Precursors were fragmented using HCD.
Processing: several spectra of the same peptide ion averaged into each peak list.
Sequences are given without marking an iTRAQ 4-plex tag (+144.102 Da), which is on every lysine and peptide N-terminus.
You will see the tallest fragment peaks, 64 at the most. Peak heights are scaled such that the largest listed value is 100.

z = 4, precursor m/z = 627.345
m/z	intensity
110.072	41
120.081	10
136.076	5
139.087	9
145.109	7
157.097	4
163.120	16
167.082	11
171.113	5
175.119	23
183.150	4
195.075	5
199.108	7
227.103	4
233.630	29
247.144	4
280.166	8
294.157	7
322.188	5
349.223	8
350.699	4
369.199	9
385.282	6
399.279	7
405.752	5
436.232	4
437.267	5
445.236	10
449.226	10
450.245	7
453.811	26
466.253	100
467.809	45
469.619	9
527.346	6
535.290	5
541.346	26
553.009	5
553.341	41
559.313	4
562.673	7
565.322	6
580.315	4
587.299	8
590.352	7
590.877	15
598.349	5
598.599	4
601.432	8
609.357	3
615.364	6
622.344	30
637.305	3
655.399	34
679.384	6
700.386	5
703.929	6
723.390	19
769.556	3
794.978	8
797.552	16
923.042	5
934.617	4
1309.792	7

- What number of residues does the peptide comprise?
  It has 20 residues.

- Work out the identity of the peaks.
  466.253 y4, 467.809 b6 2+, 110.072 imm(H), 655.399 b9 2+, 622.344 y6, 233.630 y4 2+, 541.346 b7 2+, 175.119 y1, 723.390 y7, 797.552 b5, 590.877 b8 2+, 449.226 y4-NH3, 445.236 y9-H3PO4 2+, 120.081 imm(F), 469.619 b10 3+, 369.199 y3, 601.432 b3, 794.978 b12-H3PO4 2+, 1309.792 b9, 145.109 cleaved tag, 399.279 b5 2+, 199.108 internal-PT, 703.929 b10 2+, 565.322 y5, 437.267 b9 3+, 171.113 internal-PT-CO, 934.617 b6, 227.103 internal-EP, 247.144 internal-FV, 157.097 internal-GV, 769.556 a5

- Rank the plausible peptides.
  #1 IKAPVHFVEPLS[Phospho]PTGVPGHR - 99%